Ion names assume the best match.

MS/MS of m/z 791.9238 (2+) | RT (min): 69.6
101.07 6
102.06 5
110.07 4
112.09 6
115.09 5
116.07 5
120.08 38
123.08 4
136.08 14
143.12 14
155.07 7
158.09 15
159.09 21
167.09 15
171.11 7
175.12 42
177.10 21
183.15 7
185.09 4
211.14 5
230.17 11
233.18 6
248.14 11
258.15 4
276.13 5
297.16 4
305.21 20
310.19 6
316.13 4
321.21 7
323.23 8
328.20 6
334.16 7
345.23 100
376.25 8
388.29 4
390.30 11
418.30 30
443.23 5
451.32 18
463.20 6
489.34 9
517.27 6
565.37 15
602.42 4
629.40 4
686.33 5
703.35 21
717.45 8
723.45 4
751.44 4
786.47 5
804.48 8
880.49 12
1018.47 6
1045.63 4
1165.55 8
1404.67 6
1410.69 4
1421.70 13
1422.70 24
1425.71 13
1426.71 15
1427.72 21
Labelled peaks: 175.12: y1 +R | 345.23: y3 +GI | 517.27: y5 +GD | 703.35: y6 +W | 1018.47: y8 +WE | 1165.55: y9 +F | 418.30: b1 +[+304.2071]-L | 565.37: b2 +F | 751.44: b3 +W | 880.49: b4 +E | 158.09: y1-NH3 | 328.20: y3-NH3 | 443.23: y4-NH3 | 686.33: y6-NH3 | 390.30: a1 | 723.45: a3 | 143.12: internal-GI-CO | 171.11: internal-GI | 316.13: internal-WE | 334.16: internal-FW | 463.20: internal-FWE | 102.06: E immonium | 112.09: R-NH3 immonium | 120.08: F immonium | 159.09: W immonium | 305.21: whole tag
Possible sequences:
- [+304.2071]-LFWEWGDGIR, probability 0.99
Matched intensity: 56%
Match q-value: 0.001
Source protein: Cap-specific mRNA (nucleoside-2'-O-)-methyltransferase 1 (CMTR1, Q8N1G2)
Position in protein: 799-808
Organism: Homo sapiens
Order not fixed by the main ion series: G6-D7, G8-I9

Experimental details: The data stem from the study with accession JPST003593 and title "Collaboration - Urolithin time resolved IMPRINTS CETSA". This sample is of Homo sapiens origin. Experimental condition: strain: HEK293; material: cells; fraction: 18. Cleaved with trypsin. These are HCD spectra acquired on Q Exactive.